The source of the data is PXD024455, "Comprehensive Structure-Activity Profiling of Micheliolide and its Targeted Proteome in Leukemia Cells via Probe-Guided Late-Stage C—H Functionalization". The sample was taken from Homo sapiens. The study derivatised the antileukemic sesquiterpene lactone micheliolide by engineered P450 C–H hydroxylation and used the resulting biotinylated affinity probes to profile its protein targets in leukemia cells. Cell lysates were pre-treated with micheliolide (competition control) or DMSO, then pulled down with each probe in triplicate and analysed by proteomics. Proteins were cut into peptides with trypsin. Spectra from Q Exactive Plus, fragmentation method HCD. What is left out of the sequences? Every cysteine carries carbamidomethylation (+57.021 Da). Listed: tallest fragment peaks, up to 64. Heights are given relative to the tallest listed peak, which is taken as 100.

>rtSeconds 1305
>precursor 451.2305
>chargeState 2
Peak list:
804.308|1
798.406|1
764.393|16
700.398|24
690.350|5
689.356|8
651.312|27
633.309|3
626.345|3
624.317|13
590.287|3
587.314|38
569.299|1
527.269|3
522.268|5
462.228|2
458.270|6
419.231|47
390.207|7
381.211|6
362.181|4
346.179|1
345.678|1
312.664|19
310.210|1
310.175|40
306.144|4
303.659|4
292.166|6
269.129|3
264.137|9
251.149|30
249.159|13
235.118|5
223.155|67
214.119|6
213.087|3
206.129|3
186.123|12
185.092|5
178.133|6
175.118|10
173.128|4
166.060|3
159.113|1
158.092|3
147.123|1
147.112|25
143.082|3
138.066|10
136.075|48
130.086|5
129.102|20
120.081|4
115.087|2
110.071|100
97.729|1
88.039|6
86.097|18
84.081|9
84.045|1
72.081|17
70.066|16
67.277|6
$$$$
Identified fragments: 175.118 y1, 522.268 y4, 651.312 y5, 764.393 y6, 251.149 b2, 158.092 y1-NH3, 458.270 y4-CH4SO, 587.314 y5-CH4SO, 700.398 y6-CH4SO, 362.181 b3-H2O, 223.155 a2, 419.231 precursor-CH4SO²⁺, 84.045 immonium E-H2O, 86.097 immonium L/I, 110.071 immonium H
Proposed sequence: HIESM(ox)IR (uncertain); HLEFEAR (outside chance)
Another sequence also explains some of the peaks.